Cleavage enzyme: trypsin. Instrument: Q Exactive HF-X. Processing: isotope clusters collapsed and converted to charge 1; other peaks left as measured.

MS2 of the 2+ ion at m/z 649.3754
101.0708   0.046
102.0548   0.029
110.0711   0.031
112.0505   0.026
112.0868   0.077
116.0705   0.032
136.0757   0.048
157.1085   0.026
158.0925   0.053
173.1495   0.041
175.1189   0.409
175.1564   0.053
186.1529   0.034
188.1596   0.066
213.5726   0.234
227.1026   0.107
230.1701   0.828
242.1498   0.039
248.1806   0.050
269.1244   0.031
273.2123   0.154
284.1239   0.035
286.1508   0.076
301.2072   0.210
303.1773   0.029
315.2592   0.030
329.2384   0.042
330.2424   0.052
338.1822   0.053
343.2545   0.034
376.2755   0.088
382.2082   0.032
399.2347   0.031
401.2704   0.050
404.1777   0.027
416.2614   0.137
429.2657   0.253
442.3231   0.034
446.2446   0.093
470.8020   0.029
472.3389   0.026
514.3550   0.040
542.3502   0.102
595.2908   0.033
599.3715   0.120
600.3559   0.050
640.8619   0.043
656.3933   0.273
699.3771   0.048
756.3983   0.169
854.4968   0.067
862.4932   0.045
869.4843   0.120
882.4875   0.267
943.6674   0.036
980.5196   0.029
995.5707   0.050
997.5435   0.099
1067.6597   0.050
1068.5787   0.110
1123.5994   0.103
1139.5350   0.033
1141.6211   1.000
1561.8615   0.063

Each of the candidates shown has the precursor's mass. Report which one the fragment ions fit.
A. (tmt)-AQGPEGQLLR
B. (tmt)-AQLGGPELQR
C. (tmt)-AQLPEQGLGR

Candidate B: (tmt)-AQLGGPELQR. Per candidate, the matched b and y ions number 5 for A, 14 for B and 7 for C.

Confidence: 99%
Identified fragments:
imm. Q 101.0708
imm. E 102.0548
imm. R-NH3 112.0868
y1-H2O 157.1085
y1-NH3 158.0925
y1 175.1189
PE internal 227.1026
intact tag 230.1701
QL internal 242.1498
a1 273.2123
GPE internal 284.1239
y2-NH3 286.1508
b1 301.2072
y2 303.1773
y3-NH3 399.2347
a2 401.2704
y3 416.2614
b2 429.2657
a3 514.3550
b3 542.3502
b4 599.3715
prec-NH3++ 640.8619
b5 656.3933
y6 699.3771
y7 756.3983
a7 854.4968
y8 869.4843
b7 882.4875
y9-NH3 980.5196
b8 995.5707
y9 997.5435